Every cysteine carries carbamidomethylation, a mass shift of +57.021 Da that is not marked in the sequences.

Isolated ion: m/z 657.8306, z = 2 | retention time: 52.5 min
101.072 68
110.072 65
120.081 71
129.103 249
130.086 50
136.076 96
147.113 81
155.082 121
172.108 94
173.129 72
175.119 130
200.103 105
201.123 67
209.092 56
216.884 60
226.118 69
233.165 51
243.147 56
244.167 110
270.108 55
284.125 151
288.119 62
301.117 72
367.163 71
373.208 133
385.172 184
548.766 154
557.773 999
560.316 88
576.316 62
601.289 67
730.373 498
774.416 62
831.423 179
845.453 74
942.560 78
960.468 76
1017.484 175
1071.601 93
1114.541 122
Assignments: 155.082 is internal PG, 173.129 is a2, 175.119 is y1, 201.123 is b2, 270.108 is internal GET-H2O, 284.125 is internal PGE, 288.119 is internal GET, 385.172 is internal PGET, 548.766 is y10-H2O(2+), 557.773 is y10(2+), 601.289 is y11(2+), 730.373 is y6, 831.423 is y7, 960.468 is y8, 1017.484 is y9, 1114.541 is y10
Candidate: LSPGETPEESLR (confidence 99%)
Elemental formula: C55H91N15O22 | Error: +0.3 ppm | Cleavages seen: 7 of 11 | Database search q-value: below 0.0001 | Protein: Phostensin (Ppp1r18, Q8BQ30) | Residues: 193-204 | Stretches of unproven order: P7-L11

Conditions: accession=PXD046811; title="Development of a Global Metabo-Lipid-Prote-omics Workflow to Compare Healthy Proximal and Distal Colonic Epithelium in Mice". The sample was sourced from Mus musculus. Sample details: genotype: wild type; health: healthy. Cleaved with trypsin. The mass spectrometer used was Q Exactive HF-X, with HCD as the fragmentation method.